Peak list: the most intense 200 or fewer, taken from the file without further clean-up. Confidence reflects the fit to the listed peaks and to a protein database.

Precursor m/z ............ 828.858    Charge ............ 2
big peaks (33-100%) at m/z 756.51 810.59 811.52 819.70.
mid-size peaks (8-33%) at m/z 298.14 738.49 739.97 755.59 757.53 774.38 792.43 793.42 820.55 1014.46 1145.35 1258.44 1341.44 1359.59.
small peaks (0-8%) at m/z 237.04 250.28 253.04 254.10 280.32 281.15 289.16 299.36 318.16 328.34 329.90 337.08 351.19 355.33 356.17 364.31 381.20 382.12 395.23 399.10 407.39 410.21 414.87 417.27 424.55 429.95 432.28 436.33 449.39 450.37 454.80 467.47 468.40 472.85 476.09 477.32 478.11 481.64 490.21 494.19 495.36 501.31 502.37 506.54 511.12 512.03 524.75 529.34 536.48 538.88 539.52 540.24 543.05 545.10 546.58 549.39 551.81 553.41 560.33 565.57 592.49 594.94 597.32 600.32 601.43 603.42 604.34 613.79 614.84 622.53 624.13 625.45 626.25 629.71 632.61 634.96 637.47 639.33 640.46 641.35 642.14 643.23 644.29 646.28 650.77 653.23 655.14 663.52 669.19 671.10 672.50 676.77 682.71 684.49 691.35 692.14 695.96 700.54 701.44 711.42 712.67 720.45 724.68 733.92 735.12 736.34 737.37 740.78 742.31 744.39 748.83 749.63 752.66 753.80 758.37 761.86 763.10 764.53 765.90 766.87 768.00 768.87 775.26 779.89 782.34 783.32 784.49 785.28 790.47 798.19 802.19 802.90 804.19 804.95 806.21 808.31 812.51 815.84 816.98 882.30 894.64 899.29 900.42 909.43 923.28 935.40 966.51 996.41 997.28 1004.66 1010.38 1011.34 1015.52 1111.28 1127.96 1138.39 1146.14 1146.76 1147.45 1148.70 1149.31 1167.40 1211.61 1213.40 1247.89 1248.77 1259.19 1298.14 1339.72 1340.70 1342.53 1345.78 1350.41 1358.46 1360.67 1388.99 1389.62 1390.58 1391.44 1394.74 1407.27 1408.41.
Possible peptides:
#1 C(+57.02)HTIMNC(+57.02)TQTC(+57.02)PK(+6.02) [firm]
Modified residues: carbamidomethylation on C1, carbamidomethylation on C7, carbamidomethylation on C11 and a heavy SILAC label on K13
Bonds covered: 7 of 12
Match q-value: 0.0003
From protein: Succinate dehydrogenase [ubiquinone] iron-sulfur subunit, mitochondrial (Sdhb, Q9CQA3)
Protein positions: 245-257
Measured neutral mass: 1655.701 Da
Residues whose order the peaks leave open: C1-H2, N6-T8, C11-K13
Fragment ions:
b_2 298.14
b_3 399.10
y_3 410.21
y_4 511.12
y_5 639.33
y_5+i 640.46
b_5 643.23
b_5+i 644.29
parent-H2O²⁺ 819.70
y_8-H2O 996.41
y_8-H2O+i 997.28
y_8 1014.46
y_8+i 1015.52
y_9 1145.35
y_10 1258.44
y_11 1359.59
y_11+i 1360.67
b_11-NH3 1390.58
b_11-NH3+i 1391.44

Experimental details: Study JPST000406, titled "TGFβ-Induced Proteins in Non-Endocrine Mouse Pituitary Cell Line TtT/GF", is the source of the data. The origin of the sample is Mus musculus. The peptides come from proteins digested with trypsin. Instrument = LTQ Orbitrap. The fragment scans are low resolution (about ±0.5 m/z).